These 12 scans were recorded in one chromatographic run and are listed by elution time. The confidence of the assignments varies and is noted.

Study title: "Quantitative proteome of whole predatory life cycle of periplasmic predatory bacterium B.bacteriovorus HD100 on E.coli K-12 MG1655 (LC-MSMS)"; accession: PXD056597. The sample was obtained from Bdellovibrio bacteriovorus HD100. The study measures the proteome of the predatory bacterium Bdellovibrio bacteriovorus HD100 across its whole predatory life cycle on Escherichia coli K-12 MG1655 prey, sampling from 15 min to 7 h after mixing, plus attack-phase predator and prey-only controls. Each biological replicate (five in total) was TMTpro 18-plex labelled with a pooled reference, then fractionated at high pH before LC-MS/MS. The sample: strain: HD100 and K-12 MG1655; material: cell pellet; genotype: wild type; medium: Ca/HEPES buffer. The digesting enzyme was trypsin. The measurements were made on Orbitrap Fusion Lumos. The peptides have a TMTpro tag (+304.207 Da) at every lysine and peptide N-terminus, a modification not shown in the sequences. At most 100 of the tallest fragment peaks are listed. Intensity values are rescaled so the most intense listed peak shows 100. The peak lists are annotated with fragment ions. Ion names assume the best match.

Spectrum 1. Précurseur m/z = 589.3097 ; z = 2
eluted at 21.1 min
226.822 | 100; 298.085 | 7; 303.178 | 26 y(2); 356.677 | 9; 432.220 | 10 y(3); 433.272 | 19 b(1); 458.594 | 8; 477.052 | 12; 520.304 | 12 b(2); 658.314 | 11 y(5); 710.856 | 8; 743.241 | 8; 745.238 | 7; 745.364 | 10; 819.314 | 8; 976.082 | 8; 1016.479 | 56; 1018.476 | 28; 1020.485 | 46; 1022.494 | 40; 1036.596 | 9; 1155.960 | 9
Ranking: {"QSPEEQR": "60%"}
Neutral mass: 1176.605 Da

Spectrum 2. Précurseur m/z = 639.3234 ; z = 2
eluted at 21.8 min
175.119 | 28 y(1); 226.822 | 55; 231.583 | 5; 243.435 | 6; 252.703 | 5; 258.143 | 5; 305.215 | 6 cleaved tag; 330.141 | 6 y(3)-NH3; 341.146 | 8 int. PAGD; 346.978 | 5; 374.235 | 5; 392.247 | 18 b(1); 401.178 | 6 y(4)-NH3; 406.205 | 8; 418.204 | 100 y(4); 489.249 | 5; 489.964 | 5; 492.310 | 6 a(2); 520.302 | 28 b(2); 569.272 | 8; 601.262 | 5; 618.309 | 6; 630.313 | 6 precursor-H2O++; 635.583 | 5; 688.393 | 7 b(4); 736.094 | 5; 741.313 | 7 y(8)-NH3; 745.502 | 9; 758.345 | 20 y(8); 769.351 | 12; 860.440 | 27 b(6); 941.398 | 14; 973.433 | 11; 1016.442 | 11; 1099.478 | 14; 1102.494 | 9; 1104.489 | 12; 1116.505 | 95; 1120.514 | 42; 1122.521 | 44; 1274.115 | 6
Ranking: {"SQPAGDAGDR": "80%"}
Neutral mass: 1276.632 Da

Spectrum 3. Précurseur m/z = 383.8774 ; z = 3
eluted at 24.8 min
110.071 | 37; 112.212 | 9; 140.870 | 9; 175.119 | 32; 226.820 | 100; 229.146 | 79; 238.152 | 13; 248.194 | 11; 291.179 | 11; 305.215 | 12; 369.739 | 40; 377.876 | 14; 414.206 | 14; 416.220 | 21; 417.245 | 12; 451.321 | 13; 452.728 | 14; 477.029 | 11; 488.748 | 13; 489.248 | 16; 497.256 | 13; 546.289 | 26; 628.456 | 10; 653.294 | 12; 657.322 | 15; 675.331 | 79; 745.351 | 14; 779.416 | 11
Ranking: no reliable match
Neutral mass: 1148.610 Da

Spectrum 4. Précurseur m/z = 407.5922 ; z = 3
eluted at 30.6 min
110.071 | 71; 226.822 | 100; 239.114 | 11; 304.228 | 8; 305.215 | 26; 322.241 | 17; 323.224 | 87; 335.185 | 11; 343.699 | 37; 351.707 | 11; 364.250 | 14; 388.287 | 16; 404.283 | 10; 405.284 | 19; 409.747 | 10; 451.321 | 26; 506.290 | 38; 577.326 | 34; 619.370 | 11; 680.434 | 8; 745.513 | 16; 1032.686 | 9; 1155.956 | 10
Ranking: not identified
Neutral mass: 1219.755 Da

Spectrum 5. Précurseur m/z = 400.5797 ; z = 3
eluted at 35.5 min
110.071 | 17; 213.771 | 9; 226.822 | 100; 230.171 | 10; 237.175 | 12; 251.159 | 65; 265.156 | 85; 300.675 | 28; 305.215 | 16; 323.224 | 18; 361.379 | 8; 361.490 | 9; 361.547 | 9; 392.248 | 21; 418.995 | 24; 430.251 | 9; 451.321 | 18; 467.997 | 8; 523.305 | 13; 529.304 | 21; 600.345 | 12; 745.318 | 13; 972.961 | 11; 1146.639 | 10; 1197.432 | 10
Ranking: unassigned
Neutral mass: 1198.717 Da

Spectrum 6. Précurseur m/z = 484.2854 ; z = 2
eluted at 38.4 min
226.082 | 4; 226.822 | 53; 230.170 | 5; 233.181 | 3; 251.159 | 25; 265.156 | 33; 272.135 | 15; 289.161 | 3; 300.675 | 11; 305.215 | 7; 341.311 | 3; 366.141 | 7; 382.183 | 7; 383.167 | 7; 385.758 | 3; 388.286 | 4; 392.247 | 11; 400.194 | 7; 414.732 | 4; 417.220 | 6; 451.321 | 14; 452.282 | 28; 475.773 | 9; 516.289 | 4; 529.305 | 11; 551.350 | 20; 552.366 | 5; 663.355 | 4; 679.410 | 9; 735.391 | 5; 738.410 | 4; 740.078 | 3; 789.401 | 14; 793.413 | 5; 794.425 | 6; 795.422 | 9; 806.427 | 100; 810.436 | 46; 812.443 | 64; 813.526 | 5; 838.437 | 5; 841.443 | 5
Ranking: none found
Neutral mass: 966.556 Da

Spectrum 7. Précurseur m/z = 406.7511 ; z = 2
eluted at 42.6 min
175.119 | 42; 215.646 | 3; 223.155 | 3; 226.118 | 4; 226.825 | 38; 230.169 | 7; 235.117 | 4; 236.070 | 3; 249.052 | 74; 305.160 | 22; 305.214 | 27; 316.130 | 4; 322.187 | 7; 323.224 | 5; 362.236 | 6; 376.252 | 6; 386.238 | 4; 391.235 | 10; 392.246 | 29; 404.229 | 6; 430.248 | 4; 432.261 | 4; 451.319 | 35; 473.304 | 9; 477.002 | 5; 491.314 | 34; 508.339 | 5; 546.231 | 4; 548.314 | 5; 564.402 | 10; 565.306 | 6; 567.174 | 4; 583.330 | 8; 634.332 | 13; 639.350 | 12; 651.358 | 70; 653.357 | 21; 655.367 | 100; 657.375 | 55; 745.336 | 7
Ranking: unassigned
Neutral mass: 811.488 Da

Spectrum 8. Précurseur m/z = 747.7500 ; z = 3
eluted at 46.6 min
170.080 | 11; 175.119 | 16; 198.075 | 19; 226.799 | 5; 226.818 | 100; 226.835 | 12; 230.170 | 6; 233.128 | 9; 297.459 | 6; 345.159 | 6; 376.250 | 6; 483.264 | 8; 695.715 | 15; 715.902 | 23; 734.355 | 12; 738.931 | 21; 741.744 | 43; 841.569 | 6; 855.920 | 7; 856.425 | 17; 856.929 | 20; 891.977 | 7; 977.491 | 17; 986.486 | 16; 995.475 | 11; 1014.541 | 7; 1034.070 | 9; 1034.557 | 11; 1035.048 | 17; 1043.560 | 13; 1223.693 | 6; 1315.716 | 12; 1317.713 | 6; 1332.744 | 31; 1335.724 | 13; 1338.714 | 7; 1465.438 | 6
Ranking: unknown
Neutral mass: 2240.228 Da

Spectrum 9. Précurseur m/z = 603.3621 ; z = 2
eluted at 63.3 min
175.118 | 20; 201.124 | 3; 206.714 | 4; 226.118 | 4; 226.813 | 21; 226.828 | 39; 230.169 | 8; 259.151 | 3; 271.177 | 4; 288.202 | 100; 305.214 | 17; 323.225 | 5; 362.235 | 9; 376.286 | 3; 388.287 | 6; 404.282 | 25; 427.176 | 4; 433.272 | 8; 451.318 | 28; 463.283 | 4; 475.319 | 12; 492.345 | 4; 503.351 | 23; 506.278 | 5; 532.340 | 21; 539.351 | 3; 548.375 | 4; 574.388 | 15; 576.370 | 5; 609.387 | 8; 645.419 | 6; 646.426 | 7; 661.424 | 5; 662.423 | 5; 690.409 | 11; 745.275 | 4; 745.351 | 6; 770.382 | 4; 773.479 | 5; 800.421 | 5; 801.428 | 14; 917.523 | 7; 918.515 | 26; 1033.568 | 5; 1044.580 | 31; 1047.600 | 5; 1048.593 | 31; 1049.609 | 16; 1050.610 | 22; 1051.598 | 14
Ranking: no peptide assigned
Neutral mass: 1204.710 Da

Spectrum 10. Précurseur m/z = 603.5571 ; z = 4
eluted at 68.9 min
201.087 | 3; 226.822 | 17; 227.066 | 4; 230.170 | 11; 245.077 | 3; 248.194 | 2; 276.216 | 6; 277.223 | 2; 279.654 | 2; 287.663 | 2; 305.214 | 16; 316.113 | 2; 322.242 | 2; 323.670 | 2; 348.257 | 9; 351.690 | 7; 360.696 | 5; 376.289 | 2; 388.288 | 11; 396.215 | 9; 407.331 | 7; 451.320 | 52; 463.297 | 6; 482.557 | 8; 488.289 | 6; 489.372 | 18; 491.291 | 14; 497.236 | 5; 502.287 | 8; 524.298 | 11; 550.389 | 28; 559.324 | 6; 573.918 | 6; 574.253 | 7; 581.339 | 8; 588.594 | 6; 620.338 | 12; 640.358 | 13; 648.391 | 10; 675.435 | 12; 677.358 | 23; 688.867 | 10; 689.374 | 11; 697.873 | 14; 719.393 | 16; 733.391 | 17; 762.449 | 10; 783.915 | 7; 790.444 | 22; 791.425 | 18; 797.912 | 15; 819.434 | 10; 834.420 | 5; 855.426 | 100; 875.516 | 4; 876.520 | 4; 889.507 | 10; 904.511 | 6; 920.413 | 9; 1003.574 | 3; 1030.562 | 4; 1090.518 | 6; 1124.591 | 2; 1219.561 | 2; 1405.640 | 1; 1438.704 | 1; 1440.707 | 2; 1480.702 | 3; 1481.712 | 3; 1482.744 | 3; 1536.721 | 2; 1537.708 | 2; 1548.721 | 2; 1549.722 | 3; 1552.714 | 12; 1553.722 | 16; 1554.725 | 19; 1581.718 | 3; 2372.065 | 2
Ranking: no peptide assigned
Neutral mass: 2410.199 Da

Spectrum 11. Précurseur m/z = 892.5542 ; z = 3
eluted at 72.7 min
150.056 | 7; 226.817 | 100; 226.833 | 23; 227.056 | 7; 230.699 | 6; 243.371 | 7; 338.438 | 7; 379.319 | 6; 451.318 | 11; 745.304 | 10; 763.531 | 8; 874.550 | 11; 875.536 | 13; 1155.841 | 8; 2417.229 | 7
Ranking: no peptide assigned
Neutral mass: 2674.641 Da

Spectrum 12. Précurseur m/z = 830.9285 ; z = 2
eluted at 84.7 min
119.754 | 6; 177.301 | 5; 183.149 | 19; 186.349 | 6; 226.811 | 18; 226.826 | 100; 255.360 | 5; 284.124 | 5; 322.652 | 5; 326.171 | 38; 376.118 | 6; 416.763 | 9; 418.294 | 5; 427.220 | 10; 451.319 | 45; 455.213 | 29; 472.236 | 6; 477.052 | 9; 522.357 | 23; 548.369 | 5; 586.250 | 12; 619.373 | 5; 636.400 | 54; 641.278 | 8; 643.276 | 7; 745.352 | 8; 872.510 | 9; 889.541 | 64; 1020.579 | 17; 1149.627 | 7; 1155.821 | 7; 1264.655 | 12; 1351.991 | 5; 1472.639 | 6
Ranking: none found
Neutral mass: 1659.842 Da